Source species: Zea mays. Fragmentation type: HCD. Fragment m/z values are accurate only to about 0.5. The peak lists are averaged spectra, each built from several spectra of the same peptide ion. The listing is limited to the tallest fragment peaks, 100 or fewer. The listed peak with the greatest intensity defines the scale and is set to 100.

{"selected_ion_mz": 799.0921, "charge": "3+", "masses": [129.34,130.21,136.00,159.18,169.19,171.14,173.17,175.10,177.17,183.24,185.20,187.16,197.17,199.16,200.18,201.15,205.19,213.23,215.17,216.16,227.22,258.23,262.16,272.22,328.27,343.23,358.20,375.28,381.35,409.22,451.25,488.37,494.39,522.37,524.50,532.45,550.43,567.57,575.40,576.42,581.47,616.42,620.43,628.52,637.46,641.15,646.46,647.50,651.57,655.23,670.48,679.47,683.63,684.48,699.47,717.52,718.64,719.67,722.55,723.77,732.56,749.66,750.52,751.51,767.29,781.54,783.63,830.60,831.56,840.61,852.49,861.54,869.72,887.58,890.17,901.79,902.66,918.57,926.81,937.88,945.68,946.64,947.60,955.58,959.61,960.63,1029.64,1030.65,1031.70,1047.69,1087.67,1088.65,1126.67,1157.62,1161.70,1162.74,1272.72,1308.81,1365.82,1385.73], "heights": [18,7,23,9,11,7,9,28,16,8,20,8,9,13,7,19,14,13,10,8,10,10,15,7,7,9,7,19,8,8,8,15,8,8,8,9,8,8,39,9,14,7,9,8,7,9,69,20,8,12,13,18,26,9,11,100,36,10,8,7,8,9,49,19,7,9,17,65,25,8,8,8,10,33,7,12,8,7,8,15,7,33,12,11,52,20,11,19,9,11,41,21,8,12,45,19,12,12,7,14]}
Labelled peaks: y1 +R (175.10), y3 +AE (375.28), y4 +I (488.37), y5 +S (575.40), y6 +A (646.46), y7 +A (717.52), y8 +I (830.60), y9 +E (959.61), y10 +A (1030.65), y11 +G (1087.67), b2 +LL (227.22), b5 +VSH (550.43), b6 +E (679.47), b7 +A (750.52), b9 +PV (946.64), b10 +T (1047.69), b10++ (524.50), b12 +GG (1161.70), b12++ (581.47), b13 +F (1308.81), b13++ (655.23), b14 +G (1365.82), b14++ (683.63), b16++ +AE (783.63), y3-NH3 (358.20), y6-H2O (628.52), y7-H2O (699.47), y13-H2O++ (637.46), b5-H2O (532.45), b7-H2O (732.56), b10-H2O (1029.64), b20-H2O++ (945.68), a7 (722.55), a9 (918.57), y5 isotope (576.42), y6 isotope (647.50), y7 isotope (718.64), b7 isotope (751.51), y8 isotope (831.56), b9 isotope (947.60), y9 isotope (960.63), y10 isotope (1031.70), y11 isotope (1088.65), b12 isotope (1162.74)
First choice: LLVSHEAPVTGGFGAEIAASIAER
Conf.: 99%
Also possible: none in contention
Modified residues: none
Chemical formula: C106H171N29O34
Calculated monoisotopic mass: 2394.2543 Da
Cleavages seen: 17 of 23